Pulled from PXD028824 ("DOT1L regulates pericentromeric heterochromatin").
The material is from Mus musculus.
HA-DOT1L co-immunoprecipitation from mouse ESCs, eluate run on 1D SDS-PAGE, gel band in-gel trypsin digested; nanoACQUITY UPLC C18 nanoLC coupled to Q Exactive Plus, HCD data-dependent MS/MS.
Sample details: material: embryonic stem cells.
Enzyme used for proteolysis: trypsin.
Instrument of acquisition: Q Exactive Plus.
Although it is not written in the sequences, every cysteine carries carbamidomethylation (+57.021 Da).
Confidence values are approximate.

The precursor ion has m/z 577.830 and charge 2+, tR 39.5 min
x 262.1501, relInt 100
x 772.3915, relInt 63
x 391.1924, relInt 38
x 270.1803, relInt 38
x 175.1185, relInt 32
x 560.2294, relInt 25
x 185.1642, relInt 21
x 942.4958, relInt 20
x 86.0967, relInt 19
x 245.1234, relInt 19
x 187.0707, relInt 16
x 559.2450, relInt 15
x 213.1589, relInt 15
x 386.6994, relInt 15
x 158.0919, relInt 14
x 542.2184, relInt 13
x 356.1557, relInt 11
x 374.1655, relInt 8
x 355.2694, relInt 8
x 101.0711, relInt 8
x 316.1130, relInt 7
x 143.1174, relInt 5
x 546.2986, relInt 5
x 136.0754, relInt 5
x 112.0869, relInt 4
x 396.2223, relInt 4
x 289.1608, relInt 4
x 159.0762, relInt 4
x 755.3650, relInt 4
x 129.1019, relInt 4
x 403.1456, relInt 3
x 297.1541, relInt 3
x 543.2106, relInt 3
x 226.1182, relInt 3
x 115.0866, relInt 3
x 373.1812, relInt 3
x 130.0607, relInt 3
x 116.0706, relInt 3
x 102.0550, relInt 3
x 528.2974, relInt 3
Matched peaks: [(86.0967, "L/I immonium"), (102.0550, "E immonium"), (112.0869, "R-NH3 immonium"), (158.0919, "y1-NH3"), (175.1185, "y1"), (185.1642, "a2"), (213.1589, "b2"), (270.1803, "b3"), (289.1608, "y2"), (386.6994, "y6++"), (528.2974, "y9++"), (546.2986, "y4"), (755.3650, "y6-NH3"), (772.3915, "y6"), (942.4958, "y8")]
Likeliest peptide: VIGIPEKENR (99%)
Modified residues: none
Calculated monoisotopic mass: 1153.6455 Da
Explained intensity: 45%
Cleavages seen: 7 of 9
Protein match: LINE-1 type transposase domain-containing protein 1 (L1td1, Q587J6)
Residues: 623-632
Taxon: Mus musculus
Order taken from the database: P5-E6, K7-E8